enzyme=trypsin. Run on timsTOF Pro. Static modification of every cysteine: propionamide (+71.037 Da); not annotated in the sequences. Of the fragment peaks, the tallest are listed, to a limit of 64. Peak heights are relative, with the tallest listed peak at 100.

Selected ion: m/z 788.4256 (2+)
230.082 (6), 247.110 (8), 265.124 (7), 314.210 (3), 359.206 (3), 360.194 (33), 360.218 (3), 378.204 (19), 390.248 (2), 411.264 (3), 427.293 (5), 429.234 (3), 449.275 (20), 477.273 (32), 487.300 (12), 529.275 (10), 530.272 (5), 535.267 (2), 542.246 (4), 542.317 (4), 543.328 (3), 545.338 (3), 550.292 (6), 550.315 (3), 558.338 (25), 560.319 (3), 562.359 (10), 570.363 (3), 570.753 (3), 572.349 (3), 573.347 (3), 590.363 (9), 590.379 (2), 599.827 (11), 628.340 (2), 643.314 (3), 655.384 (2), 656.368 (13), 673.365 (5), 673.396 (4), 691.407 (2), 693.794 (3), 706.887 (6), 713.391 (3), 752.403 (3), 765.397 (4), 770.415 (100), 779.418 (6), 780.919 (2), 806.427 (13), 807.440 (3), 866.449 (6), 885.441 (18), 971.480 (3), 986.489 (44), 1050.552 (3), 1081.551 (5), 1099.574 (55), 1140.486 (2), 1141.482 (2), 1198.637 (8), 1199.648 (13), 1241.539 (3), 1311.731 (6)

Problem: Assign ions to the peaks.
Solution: b2-H2O at 247.110, int. TLV at 314.210, b3-H2O at 360.194, b3 at 378.204, y3 at 390.248, int. TLVL at 427.293, int. VLTD at 429.234, a4 at 449.275, b4 at 477.273, y4 at 487.300, y10(2+) at 550.292, y5 at 558.338, a5 at 562.359, b5-H2O at 572.349, b5 at 590.363, y11(2+) at 599.827, y12(2+) at 656.368, y6 at 673.365, b6-H2O at 673.396, b6 at 691.407, y13(2+) at 706.887, y7-H2O at 752.403, y7 at 770.415, precursor-H2O(2+) at 779.418, b7 at 806.427, y8 at 885.441, y9 at 986.489, y10-H2O at 1081.551, y10 at 1099.574, y11 at 1198.637, y12 at 1311.731

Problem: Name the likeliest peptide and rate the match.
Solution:
#1 YTLVLTDPDAPSRK | 99%

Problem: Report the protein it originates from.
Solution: Phosphatidylethanolamine-binding protein 1 (PEBP1, P30086), residues 64 to 77.

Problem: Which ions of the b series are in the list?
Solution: b3, b4, b5, b6 and b7.